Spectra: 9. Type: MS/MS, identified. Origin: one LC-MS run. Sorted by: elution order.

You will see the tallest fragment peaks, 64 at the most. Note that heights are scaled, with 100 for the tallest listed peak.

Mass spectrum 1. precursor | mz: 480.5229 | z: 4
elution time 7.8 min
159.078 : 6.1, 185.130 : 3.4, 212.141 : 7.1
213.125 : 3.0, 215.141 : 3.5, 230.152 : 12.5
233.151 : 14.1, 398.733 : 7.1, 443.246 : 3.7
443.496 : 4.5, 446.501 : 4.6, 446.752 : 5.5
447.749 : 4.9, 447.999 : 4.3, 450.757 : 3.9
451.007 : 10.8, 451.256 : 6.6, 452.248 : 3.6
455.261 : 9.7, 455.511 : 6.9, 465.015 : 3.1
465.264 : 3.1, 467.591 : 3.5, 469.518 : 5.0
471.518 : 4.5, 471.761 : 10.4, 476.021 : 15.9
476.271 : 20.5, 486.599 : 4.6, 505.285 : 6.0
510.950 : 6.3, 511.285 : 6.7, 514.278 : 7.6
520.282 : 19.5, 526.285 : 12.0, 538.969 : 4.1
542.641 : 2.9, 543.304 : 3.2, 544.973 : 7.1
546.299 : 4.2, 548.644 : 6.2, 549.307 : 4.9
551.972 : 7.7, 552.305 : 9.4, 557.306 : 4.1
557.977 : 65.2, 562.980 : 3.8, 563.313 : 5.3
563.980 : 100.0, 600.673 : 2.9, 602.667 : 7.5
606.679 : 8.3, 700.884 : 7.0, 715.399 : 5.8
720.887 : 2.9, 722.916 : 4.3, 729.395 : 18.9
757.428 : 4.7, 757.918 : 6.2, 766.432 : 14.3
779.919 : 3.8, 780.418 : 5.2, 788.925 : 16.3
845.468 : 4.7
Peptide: TKGTSSFGKRRNKTHTL, 90%
Marked peaks:
212.14 b2-H2O
213.13 b2-NH3
215.14 y2-H2O
230.15 b2
233.15 y2
455.26 y16^4
455.51 y16^4 iso1
476.02 prec-H2O^4
476.27 prec-NH3^4
511.29 y13^3
544.97 y14^3
562.98 b15^3
563.31 b15^3 iso1
563.98 y15^3
606.68 y16^3
722.92 y12^2
757.43 y13-H2O^2
757.92 y13-NH3^2
766.43 y13^2
845.47 y15^2

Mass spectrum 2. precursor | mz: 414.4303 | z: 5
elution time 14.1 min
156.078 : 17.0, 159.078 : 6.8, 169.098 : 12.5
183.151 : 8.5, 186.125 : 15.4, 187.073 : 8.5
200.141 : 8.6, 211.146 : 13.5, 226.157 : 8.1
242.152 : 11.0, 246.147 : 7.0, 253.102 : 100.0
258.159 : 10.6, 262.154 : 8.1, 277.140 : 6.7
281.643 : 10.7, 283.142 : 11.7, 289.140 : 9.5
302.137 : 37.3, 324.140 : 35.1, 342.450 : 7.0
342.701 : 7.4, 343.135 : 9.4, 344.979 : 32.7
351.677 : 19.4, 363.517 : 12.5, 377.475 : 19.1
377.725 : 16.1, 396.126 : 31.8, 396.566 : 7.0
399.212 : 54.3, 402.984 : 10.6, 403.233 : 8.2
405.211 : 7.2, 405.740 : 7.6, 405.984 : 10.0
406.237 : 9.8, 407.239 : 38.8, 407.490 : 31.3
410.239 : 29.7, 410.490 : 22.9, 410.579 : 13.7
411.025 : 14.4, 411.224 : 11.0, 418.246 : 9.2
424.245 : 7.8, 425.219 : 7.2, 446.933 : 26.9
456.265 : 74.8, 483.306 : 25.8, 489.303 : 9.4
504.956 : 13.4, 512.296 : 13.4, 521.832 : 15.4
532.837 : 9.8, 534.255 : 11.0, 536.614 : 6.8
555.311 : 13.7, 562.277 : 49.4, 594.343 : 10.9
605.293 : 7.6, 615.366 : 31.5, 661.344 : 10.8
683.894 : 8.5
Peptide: RTPKIQVYSRHPAENGKS, 90%
Marked peaks:
258.16 b2
351.68 y7^2
405.21 y4
410.58 b10^3
411.03 prec-NH3^5
411.22 prec-NH3^5 iso1
456.27 b11^3
483.31 b4
512.30 b13^3
534.26 y5
555.31 b14^3
605.29 y6
615.37 b10^2
683.89 b11^2

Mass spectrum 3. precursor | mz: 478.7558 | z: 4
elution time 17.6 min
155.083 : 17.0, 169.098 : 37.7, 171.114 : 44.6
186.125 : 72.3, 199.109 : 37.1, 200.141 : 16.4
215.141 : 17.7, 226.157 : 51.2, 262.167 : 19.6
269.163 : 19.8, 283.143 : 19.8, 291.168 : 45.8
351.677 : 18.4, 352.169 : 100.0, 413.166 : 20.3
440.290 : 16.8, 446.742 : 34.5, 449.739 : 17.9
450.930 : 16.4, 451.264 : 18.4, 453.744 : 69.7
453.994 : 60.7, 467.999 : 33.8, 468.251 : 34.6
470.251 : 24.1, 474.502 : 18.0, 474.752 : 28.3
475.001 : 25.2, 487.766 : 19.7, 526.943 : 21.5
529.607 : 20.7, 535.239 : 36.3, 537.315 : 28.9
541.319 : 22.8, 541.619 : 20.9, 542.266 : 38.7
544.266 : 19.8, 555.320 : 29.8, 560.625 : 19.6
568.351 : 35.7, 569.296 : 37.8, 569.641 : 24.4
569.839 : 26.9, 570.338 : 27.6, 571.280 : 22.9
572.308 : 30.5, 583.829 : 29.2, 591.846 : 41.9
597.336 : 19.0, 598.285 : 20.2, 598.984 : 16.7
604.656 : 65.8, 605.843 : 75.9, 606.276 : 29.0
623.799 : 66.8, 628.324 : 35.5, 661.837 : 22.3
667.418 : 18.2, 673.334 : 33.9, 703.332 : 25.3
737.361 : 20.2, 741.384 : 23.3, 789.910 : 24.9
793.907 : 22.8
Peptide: TPKIQVYSRHPAENGKS, 90%
Marked peaks:
171.11 a2
199.11 b2
291.17 y3
351.68 y7^2
440.29 b4
474.50 prec-NH3^4
474.75 prec-NH3^4 iso1
475.00 prec-NH3^4 iso2
537.32 b9^2
568.35 b5
605.84 b10^2
667.42 b6

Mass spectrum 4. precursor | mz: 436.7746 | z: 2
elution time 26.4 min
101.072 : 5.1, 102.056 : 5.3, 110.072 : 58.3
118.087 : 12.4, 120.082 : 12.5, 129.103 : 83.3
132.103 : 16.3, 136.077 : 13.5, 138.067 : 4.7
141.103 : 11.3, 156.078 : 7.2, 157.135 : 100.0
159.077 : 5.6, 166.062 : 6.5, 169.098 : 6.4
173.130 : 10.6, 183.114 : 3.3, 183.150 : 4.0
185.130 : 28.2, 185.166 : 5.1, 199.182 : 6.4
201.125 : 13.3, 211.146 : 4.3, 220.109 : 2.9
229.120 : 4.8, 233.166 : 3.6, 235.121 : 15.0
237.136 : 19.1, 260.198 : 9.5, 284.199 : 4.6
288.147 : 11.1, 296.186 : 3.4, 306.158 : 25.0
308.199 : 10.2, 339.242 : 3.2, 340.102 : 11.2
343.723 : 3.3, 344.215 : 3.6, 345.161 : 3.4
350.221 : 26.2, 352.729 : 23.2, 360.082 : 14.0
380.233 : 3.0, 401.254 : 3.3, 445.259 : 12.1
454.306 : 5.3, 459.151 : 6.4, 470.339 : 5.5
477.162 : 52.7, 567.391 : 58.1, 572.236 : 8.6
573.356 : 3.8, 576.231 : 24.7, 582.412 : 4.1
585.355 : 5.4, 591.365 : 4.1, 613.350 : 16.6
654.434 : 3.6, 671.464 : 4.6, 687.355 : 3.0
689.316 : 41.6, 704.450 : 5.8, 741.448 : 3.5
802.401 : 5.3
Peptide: APHPPLKI, 99%
Marked peaks:
110.07 imm. H
132.10 y1
141.10 a2
169.10 b2
260.20 y2
284.20 y5^2
288.15 b3-H2O
306.16 b3
308.20 PPL internal
339.24 PLK internal
344.22 y6-NH3^2
352.73 y6^2
401.25 y7^2
445.26 HPPL internal
470.34 y4
567.39 y5
585.36 a6
613.35 b6
704.45 y6
741.45 b7

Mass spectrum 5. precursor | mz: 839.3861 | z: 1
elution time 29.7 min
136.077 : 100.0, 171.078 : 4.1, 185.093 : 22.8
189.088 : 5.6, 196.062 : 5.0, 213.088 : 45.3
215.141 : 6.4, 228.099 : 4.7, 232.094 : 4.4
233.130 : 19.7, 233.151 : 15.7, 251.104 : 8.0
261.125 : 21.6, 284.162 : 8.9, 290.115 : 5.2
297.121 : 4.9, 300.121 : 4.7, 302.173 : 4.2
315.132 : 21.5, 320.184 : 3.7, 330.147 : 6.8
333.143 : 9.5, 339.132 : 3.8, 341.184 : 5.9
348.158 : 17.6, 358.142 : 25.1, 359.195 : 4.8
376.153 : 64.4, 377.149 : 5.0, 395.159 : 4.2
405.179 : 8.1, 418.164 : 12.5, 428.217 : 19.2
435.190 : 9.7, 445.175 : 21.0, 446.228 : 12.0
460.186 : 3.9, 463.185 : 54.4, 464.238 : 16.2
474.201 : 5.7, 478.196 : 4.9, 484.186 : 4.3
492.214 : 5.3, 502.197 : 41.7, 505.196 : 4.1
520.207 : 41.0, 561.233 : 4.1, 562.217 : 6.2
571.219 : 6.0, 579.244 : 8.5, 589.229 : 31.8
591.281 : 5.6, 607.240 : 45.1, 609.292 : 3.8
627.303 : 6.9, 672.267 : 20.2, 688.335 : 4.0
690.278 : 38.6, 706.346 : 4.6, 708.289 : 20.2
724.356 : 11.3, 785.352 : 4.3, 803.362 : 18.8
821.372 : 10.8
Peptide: DPYSGSTI, 99%
Marked peaks:
136.08 imm. Y
171.08 ST-H2O internal
185.09 a2
189.09 ST internal
213.09 b2
215.14 y2-H2O
232.09 SGS internal
233.13 PY-CO internal
233.15 y2
251.10 YS internal
261.13 PY internal
302.17 y3-H2O
320.18 y3
333.14 SGST internal
348.16 a3
359.20 y4-H2O
376.15 b3
395.16 YSGS internal
405.18 PYSG internal
435.19 a4
445.18 b4-H2O
446.23 y5-H2O
463.19 b4
464.24 y5
492.21 a5
502.20 b5-H2O
520.21 b5
579.24 a6
589.23 b6-H2O
607.24 b6
609.29 y6-H2O
627.30 y6
690.28 b7-H2O
706.35 y7-H2O
708.29 b7
724.36 y7
821.37 prec-H2O

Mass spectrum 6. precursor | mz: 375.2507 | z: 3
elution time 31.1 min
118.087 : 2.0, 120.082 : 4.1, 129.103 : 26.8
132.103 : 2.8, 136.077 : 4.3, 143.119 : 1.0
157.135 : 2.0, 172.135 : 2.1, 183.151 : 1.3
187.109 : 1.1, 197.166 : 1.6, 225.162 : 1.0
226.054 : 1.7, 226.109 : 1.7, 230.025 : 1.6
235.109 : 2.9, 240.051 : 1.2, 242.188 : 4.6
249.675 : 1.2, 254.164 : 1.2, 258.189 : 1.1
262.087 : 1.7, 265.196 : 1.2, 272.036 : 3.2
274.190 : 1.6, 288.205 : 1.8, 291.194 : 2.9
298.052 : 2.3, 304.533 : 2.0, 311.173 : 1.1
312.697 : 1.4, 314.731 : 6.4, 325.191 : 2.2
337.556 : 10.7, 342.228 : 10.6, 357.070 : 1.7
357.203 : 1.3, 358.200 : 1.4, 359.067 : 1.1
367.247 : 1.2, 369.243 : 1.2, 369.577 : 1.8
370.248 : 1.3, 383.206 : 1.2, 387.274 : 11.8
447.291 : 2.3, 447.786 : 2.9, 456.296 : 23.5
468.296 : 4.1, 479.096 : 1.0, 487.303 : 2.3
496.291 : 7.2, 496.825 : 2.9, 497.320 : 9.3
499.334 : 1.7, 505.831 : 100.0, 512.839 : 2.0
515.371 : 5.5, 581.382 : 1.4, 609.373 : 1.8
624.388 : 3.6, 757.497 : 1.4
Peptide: LPRELKIRV, 98%
Marked peaks:
118.09 y1
183.15 a2
242.19 LK internal
249.68 y4-NH3^2
254.16 PR internal
258.19 y4^2
274.19 y2
314.73 y5^2
337.56 y8^3
367.25 b3
369.24 b6^2
369.58 prec-NH3^3
370.25 y3-NH3
383.21 PRE internal
387.27 y3
468.30 a4
496.29 b4
496.83 y8-H2O^2
497.32 y8-NH3^2
505.83 y8^2
515.37 y4
581.38 a5
609.37 b5
624.39 PRELK internal
757.50 y6

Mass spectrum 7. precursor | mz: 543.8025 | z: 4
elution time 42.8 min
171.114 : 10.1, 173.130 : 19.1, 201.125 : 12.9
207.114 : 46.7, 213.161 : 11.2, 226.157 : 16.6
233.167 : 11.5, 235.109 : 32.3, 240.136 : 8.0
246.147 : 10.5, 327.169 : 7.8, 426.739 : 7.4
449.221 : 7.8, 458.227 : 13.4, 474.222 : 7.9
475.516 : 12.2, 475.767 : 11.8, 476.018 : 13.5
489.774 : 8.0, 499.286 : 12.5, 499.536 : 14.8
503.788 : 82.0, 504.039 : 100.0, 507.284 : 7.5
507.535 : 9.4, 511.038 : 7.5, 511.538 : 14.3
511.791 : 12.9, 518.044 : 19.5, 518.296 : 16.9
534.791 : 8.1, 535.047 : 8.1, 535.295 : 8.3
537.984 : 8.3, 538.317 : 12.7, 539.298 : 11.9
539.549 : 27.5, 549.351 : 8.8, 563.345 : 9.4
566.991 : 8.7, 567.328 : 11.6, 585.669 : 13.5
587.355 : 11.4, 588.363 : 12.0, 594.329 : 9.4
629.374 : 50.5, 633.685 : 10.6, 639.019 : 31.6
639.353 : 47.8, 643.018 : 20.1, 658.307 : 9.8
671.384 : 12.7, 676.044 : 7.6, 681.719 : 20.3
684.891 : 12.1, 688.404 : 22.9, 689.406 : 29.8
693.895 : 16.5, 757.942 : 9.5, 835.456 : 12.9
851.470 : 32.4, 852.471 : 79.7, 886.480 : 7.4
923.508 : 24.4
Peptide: [Acetyl]-SKSESPKEPEQLRKLFIGG, 90%
Marked peaks:
240.14 b2-H2O
246.15 y3
327.17 b3-H2O
449.22 b8-H2O^2
458.23 b8^2
474.22 b4
511.54 y18^4
511.79 y18^4 iso1
537.98 y14^3
538.32 y14^3 iso1
539.30 prec-H2O^4
539.55 prec-NH3^4
566.99 y15^3
567.33 y15^3 iso1
629.37 y11^2
639.02 y17^3
639.35 y17^3 iso1
643.02 b16^3
658.31 b6
681.72 y18^3
684.89 y12-H2O^2
693.90 y12^2
757.94 y13^2

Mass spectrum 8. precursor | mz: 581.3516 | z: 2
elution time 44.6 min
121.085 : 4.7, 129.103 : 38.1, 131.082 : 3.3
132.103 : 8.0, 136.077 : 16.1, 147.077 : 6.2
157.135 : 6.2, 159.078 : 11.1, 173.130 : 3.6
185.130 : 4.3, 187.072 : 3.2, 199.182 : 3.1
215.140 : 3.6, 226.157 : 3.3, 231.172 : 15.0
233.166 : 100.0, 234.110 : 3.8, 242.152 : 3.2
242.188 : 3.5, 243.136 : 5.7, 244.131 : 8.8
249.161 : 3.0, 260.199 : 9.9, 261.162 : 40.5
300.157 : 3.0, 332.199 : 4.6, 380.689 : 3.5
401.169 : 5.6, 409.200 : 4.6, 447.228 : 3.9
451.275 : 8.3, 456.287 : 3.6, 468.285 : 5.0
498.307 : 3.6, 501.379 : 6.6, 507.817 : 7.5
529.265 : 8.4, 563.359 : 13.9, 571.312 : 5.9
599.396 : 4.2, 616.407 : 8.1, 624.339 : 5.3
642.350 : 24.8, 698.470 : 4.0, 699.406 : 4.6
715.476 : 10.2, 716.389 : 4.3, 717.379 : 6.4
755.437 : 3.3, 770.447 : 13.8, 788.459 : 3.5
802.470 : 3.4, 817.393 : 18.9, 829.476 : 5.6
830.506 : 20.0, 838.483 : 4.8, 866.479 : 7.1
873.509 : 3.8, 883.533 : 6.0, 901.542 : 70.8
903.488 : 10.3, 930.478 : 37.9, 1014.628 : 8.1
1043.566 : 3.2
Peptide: FLADVDKLKL, 99%
Marked peaks:
132.10 y1
157.14 LA-CO internal
159.08 AD-CO internal
185.13 LA internal
187.07 AD internal
233.17 a2
242.19 y2-H2O
244.13 DK internal
260.20 y2
261.16 b2
300.16 LAD internal
332.20 b3
401.17 ADVD internal
447.23 b4
451.28 y8^2
456.29 VDKL internal
501.38 y4
507.82 y9^2
616.41 y5
715.48 y6
830.51 y7
883.53 y8-H2O
901.54 y8
1014.63 y9

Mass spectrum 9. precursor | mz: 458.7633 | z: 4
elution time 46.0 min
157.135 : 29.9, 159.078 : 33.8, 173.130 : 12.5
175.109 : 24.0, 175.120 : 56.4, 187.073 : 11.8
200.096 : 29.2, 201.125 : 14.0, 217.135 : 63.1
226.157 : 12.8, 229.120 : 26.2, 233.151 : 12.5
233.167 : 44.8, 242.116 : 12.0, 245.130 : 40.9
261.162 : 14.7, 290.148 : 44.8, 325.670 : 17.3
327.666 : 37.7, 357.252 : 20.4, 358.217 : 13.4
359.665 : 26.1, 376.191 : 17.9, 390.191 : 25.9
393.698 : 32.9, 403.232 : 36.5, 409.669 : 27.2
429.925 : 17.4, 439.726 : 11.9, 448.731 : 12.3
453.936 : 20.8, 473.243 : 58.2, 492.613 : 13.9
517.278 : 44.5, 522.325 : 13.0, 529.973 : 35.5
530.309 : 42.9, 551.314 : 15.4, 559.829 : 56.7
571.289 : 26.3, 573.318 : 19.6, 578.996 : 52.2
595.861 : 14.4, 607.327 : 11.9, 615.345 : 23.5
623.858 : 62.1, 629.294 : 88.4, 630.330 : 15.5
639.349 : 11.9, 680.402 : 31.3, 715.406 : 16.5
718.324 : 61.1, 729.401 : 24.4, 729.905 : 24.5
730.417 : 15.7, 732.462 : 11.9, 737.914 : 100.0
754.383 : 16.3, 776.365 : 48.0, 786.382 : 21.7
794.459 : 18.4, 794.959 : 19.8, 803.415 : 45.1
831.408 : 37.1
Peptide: PFLDIQKRFGLNIDR, 99%
Marked peaks:
175.12 y1
201.13 LD-CO internal
217.14 a2
229.12 LD internal
233.17 FL-CO internal
245.13 b2
261.16 FL internal
290.15 y2
358.22 b3
376.19 FLD internal
403.23 y3
453.94 y11^3
473.24 b4
517.28 y4
529.97 y13^3
530.31 y13^3 iso1
551.31 y9-NH3^2
559.83 y9^2
579.00 y14^3
615.35 y10-NH3^2
623.86 y10^2
680.40 y11^2
715.41 b12^2
729.40 y12-NH3^2
729.91 y12-NH3^2 iso1
737.91 y12^2
794.46 y13^2
794.96 y13^2 iso1

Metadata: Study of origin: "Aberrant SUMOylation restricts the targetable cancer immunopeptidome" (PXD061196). Origin (species): Homo sapiens. Sample conditions: strain: Karpas-1106P; material: cells (cell line); health: primary mediastinal large B-cell lymphoma; extract: HLA class-I bound peptides (W6/32 immunopurification). The peptides went into the measurement without being digested by a protease. MS/MS on Q Exactive, fragmentation by HCD.